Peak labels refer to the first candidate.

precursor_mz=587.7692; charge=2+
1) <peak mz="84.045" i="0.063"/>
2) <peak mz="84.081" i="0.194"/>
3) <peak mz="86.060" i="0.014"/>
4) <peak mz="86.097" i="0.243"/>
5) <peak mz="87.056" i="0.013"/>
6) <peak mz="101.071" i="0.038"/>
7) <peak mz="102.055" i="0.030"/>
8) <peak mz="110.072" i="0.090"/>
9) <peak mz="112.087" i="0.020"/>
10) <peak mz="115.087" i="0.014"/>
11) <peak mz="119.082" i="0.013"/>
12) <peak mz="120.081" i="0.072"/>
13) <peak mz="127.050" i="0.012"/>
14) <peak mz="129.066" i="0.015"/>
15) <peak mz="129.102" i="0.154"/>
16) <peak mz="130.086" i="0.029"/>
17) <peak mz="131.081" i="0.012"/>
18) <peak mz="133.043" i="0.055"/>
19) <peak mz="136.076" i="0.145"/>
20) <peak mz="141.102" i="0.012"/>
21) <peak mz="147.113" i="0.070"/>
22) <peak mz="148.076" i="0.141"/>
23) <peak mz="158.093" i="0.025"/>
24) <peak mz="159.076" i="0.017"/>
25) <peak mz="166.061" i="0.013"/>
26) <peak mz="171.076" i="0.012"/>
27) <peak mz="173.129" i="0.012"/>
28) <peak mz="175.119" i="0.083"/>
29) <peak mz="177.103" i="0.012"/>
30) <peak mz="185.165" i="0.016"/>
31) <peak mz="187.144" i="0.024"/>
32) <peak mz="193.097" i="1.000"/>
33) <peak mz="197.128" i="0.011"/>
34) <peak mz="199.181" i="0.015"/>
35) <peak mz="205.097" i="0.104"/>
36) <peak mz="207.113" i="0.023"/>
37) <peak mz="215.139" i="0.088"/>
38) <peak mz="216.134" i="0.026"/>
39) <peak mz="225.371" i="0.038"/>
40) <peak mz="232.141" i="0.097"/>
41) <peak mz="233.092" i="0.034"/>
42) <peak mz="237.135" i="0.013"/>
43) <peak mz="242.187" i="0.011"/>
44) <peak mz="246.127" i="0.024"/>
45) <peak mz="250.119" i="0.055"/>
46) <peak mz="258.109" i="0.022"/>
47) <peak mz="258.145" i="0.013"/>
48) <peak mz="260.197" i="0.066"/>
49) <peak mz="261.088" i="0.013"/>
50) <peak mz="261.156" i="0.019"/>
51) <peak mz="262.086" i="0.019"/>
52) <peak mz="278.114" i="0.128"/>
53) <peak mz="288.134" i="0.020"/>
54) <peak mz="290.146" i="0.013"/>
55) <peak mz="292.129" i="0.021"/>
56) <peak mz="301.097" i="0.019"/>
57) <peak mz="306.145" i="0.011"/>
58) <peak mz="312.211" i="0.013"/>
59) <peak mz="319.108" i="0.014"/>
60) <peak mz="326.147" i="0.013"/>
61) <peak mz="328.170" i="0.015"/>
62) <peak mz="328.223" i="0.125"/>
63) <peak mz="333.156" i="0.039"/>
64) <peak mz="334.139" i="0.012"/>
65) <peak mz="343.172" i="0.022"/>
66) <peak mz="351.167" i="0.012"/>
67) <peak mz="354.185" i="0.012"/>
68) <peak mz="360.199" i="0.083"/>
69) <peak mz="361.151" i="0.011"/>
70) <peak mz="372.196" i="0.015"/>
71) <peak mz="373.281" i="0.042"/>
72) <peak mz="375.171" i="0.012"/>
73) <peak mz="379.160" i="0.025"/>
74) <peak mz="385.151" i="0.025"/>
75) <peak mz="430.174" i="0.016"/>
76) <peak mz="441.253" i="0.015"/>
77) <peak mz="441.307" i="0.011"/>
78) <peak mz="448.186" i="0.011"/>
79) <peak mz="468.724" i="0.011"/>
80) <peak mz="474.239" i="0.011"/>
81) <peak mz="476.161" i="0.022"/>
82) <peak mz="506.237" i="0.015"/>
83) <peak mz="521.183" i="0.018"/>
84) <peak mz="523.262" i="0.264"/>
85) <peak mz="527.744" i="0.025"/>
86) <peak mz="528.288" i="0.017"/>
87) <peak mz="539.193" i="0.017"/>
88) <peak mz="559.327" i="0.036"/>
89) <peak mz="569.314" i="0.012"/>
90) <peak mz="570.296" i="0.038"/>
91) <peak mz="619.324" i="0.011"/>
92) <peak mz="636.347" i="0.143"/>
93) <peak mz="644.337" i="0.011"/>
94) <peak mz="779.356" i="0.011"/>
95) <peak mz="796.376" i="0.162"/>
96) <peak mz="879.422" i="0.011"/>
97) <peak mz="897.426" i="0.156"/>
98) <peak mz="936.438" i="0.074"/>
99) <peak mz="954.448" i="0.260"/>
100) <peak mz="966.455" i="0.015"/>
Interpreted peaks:
y1+	175.119
y2+	232.141
y3+	360.199
y4+	523.262
y5+	636.347
y6+	796.376
y7+	897.426
y8+	954.448
b2+	278.114
b3+	379.160
b4+	539.193
y1-NH3+	158.093
y3-NH3+	343.172
y4-NH3+	506.237
y5-NH3+	619.324
y6-NH3+	779.356
y7-H2O+	879.422
y8-H2O+	936.438
y8-H2O++	468.724
b3-H2O+	361.151
b4-H2O+	521.183
a1+	193.097
a2+	250.119
a3+	351.167
internal GT-CO	131.081
internal GT	159.076
internal TC[+57.0215]	262.086
internal YQ	292.129
internal GTC[+57.0215]-H2O	301.097
internal GTC[+57.0215]	319.108
internal TC[+57.0215]I	375.171
imm Q-NH3	84.045
imm L/I	86.097
imm Q	101.071
imm R-NH3	112.087
imm C(cam)	133.043
imm Y	136.076
Sequence: [+57.0215]-YGTC[+57.0215]IYQGR
Reliability: highly likely, 85%
Alternatives: none in contention
PTMs: carbamidomethylation on the N-terminus and carbamidomethylation on C4
Elemental formula: C50H75N15O16S
Calculated mass: 1173.5237 Da
Precursor error: +0.1 ppm
Intensity explained: 62%
Cleavages seen: 8 of 8
Order not shown by the fragments: none

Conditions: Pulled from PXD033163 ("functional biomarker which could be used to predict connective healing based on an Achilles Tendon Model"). Organism(s): Homo sapiens. Tendon biopsies from patients with acute Achilles tendon rupture taken during surgical repair were profiled by label-free proteomics to find proteins prognostic of good versus poor 1-year patient-reported and functional outcome. The candidate eEF2 was then studied by gene silencing in fibroblasts. Conditions of this sample: material: Achilles tendon biopsy; clinical group: acute Achilles tendon rupture; method: C18 nanoLC, Q Exactive HF, data-dependent HCD. Digested with trypsin. Precursors were fragmented using HCD.